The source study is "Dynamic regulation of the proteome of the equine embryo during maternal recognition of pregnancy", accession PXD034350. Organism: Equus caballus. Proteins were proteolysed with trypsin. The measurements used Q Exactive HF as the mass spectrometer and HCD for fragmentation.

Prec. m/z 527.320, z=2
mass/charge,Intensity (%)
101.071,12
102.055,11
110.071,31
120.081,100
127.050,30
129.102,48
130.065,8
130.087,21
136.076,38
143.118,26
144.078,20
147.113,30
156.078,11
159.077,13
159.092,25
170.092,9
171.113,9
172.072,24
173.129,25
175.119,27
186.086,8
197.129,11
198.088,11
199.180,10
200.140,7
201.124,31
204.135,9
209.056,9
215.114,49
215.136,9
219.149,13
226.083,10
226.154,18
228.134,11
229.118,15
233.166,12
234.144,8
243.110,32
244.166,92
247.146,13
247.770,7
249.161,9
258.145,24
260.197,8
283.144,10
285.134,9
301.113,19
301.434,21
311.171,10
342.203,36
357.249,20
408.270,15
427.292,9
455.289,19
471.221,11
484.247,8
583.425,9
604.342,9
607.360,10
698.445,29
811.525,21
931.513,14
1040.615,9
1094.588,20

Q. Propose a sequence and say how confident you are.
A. [+57.0215]-NALDLLLPK (confidence 0.85)

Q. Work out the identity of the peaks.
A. 129.102 y1-H2O+, 130.087 y1-NH3+, 144.078 a1+, 147.113 y1+, 172.072 b1+, 215.114 a2+, 226.083 b2-NH3+, 226.154 y2-H2O+, 243.110 b2+, 244.166 y2+, 342.203 internal LDL, 357.249 y3+, 455.289 internal LDLL, 471.221 b4+, 583.425 y5+, 698.445 y6+, 811.525 y7+

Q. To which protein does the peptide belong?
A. Adenylosuccinate lyase (K9K2I6), residues 96 to 104.

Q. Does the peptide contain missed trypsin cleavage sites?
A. There are none.